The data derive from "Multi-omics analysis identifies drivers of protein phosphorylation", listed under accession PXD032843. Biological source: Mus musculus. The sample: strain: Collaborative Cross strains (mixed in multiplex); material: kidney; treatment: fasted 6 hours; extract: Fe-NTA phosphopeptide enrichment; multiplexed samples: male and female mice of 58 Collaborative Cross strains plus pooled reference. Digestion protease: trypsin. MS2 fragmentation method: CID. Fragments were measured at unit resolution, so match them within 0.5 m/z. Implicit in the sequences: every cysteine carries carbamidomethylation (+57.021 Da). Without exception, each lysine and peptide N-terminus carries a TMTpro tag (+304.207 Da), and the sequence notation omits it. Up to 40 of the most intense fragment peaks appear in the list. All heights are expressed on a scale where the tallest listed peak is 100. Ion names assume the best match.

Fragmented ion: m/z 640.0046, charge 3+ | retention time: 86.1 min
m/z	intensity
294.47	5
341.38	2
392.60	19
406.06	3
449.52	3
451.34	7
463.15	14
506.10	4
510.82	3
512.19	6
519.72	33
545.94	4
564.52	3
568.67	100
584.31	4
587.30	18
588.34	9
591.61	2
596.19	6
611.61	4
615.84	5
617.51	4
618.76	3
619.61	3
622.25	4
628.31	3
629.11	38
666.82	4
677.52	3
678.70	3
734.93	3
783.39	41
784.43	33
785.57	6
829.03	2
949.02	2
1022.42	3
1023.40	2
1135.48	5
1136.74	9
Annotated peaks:
b7^2 568.67
y7 783.39
b7-98^2 519.72
y7^2 392.60
y5 587.30
y5+i 588.34
b7 1135.48
y9^2 506.10
b3-98 584.31
b6 1022.42
y11^2 618.76
b12^2 829.03
Interpretation: PLS(ph)PENLPVPEVSR
Match probability: 0.85
PTMs: phosphorylation on S3; Chemical formula: C76[13C]7H138N19[15N]2O28P; Precursor mass error: -0.7 ppm; Matched intensity: 57%; Bonds covered: 6 of 13; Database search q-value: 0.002; Protein match: Coiled-coil domain-containing protein 86 (Ccdc86, Q9JJ89)